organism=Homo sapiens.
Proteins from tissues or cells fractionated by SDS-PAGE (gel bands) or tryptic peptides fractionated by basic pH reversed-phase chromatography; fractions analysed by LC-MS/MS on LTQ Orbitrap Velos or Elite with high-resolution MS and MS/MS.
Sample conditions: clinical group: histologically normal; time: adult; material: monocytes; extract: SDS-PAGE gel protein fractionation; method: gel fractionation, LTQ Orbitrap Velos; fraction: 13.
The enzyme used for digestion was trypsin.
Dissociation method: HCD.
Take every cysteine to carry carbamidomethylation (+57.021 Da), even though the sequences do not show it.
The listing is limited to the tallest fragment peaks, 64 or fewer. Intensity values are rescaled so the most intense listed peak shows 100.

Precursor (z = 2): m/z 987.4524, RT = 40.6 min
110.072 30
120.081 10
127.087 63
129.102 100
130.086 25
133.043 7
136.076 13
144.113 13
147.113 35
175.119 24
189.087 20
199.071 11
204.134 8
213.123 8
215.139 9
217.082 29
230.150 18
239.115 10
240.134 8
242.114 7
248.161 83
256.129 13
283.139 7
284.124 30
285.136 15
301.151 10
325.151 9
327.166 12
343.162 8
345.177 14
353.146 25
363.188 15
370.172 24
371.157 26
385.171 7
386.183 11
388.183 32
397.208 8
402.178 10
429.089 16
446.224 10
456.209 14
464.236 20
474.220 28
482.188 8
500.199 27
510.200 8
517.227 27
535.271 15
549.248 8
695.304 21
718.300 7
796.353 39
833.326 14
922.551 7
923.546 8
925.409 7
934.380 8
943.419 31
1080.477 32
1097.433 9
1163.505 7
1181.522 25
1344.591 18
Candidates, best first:
1. DTK(+43.01)EIYTHFTCATDTK (0.60)
2. (+43.01)-DTKEIYTHFTCATDTK (0.40)
Peak assignments under the best match: 110.072 [Imm-H] | 120.081 [Imm-F] | 129.102 [y1-H2O] | 130.086 [y1-NH3] | 133.043 [Imm-C(cam)] | 136.076 [Imm-Y] | 147.113 [y1] | 189.087 [a2] | 199.071 [b2-H2O] | 217.082 [b2] | 230.150 [y2-H2O] | 239.115 [int TH] | 248.161 [y2] | 283.139 [int K(+43.01)E-H2O] | 285.136 [int HF] | 301.151 [int K(+43.01)E] | 345.177 [y3-H2O] | 363.188 [y3] | 370.172 [b3-H2O] | 371.157 [b3-NH3] | 386.183 [int THF] | 388.183 [b3] | 402.178 [int YTH] | 446.224 [y4-H2O] | 464.236 [y4] | 500.199 [b4-NH3] | 517.227 [b4] | 535.271 [y5] | 549.248 [int YTHF] | 695.304 [y6] | 796.353 [y7] | 925.409 [y8-H2O] | 943.419 [y8] | 1080.477 [y9] | 1163.505 [y10-H2O] | 1181.522 [y10] | 1344.591 [y11]